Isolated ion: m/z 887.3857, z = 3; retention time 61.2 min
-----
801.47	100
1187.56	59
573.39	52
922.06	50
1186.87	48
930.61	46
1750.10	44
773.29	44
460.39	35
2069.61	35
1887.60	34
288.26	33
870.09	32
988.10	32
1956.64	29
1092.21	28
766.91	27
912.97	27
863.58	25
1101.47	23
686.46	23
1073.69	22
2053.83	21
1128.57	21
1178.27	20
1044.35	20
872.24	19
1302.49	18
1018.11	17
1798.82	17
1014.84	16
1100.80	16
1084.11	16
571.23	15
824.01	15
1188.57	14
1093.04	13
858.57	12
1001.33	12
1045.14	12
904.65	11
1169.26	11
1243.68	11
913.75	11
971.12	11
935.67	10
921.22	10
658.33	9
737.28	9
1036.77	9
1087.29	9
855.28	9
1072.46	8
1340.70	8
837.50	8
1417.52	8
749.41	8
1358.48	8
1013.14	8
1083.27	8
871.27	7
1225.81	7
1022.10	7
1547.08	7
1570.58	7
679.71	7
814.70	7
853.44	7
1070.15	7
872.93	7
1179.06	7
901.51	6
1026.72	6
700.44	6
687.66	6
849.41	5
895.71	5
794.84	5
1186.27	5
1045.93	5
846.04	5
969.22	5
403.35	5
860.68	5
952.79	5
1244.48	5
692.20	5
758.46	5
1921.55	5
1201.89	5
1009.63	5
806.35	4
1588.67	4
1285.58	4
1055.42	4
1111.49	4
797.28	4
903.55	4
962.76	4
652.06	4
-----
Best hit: GRDNQSDNGQDDN(deam)DNNVDILGDLR
ID confidence: likely
Runners-up: GRDNQSDN(deam)GQDDNDNNVDILGDLR [long shot]
The doubt is over which residue is modified.
Protein: Uncharacterized protein (NPIL_72661, A0A8X6MMH5); Taxon: Nephila pilipes
Peaks accounted for under the best match:
* 288.26 = y2
* 403.35 = y3
* 460.39 = y4
* 571.23 = b5
* 573.39 = y5
* 652.06 = b12 2+
* 658.33 = b6
* 686.46 = y6
* 700.44 = b13-H2O 2+
* 737.28 = y13 2+
* 766.91 = b14 2+
* 773.29 = b7
* 794.84 = y14 2+
* 801.47 = y7
* 824.01 = b15 2+
* 872.24 = b16-H2O 2+ or b16-NH3 2+
* 930.61 = b17 2+
* 935.67 = y17-H2O 2+
* 988.10 = b18 2+
* 1014.84 = y9
* 1036.77 = y19-H2O 2+
* 1044.35 = b19 2+
* 1055.42 = b10-NH3
* 1072.46 = b10
* 1092.21 = b20-H2O 2+
* 1100.80 = b20 2+ or y20-H2O 2+
* 1128.57 = y10
* 1178.27 = b22-H2O 2+
* 1186.87 = b22 2+
* 1243.68 = y11 or b23 2+
* 1285.58 = b12-NH3
* 1302.49 = b12
* 1340.70 = y12-H2O
* 1417.52 = b13
* 1588.67 = y14
* 1887.60 = y17

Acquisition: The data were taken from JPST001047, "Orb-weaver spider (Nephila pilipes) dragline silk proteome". The biological material was derived from Nephila pilipes. Protease: trypsin. The measurements were made on LTQ Orbitrap. Fragments were measured at unit resolution, so match them within 0.5 m/z.